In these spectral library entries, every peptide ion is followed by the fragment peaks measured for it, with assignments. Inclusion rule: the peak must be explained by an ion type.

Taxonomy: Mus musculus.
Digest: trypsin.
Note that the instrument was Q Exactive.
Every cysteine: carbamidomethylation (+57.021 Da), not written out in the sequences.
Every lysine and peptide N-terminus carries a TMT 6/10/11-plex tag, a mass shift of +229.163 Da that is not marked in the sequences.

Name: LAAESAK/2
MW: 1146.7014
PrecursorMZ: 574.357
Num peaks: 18
230.170 100 intact tag
315.259 25 a1
343.254 44 b1
376.276 30 y1
386.296 7 a2
414.293 34 b2
447.312 13 y2
485.330 20 b3
534.346 31 y3
565.353 10 p-H2O 2+
614.373 26 b4
645.378 4 y4-H2O
663.388 15 y4
683.393 4 b5-H2O
701.403 9 b5
734.430 32 y5
772.441 8 b6
805.462 44 y6
Confidence: secure

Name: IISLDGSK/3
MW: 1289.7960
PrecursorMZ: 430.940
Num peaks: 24
145.061 9 internal GS
173.056 5 internal DG
173.129 15 internal IS-CO
201.125 6 internal IS
223.154 7 y2-H2O 2+
229.120 6 internal LD
230.171 62 intact tag
232.158 12 y2 2+
251.665 8 y3-H2O 2+
315.260 16 a1
343.255 38 b1
376.277 93 y1
456.339 46 b2
463.309 26 y2
502.322 7 y3-H2O
520.331 55 y3
525.361 50 b3-H2O
543.372 100 b3
617.347 26 y4-H2O
628.464 6 a4
635.356 26 y4
638.446 10 b4-H2O
656.458 18 b4
771.486 11 b5
Confidence: secure

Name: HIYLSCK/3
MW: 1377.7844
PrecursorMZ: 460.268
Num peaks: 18
110.072 28 imm(H)
136.076 100 imm(Y)
230.170 47 intact tag
240.660 9 b2 2+
268.657 7 y2 2+
322.192 13 b3 2+
339.237 7 a1
367.230 64 b1
376.276 54 y1
441.730 13 y5-NH3 2+
452.320 7 a2
480.314 82 b2
536.307 38 y2
605.330 4 y3-H2O
623.339 71 y3
643.377 46 b3
736.425 17 y4
756.462 4 b4
Confidence: secure